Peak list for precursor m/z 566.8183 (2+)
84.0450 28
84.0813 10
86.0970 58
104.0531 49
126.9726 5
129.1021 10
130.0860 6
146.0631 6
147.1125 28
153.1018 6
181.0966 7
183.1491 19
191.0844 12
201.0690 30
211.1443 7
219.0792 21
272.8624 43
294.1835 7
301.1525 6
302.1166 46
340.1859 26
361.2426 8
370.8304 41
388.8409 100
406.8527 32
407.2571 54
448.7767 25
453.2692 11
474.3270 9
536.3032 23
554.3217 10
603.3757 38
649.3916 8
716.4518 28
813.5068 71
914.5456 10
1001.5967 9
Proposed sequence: MSTPIEITIK (99%)
Modified residues: none; Elemental formula: C50H89N11O16S; Calculated monoisotopic mass: 1131.6209 Da; Bonds covered: 8 of 9; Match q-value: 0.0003; Taxon: Saccharomyces cerevisiae; Precursor neutral mass: 1131.622 Da; Order not fixed by the main ion series: T8-I9
Matched peaks: 84.0450: imm E-H2O, 84.0813: imm K-NH3, 86.0970: imm L/I, 104.0531: imm M, 129.1021: y1-H2O, 130.0860: y1-NH3, 147.1125: y1, 183.1491: internal PI-CO, 191.0844: a2, 201.0690: b2-H2O, 211.1443: internal PI, 219.0792: b2, 302.1166: b3-H2O, 340.1859: internal PIE, 361.2426: y3, 407.2571: y7²⁺, 448.7767: y8-H2O²⁺, 453.2692: internal PIEI, 474.3270: y4, 603.3757: y5, 716.4518: y6, 813.5068: y7, 914.5456: y8, 1001.5967: y9

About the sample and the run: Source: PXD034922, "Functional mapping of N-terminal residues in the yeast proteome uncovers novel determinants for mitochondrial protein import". Organism of origin: Saccharomyces cerevisiae. The digest was prepared with trypsin. Note that the data were acquired on Q Exactive with HCD fragmentation.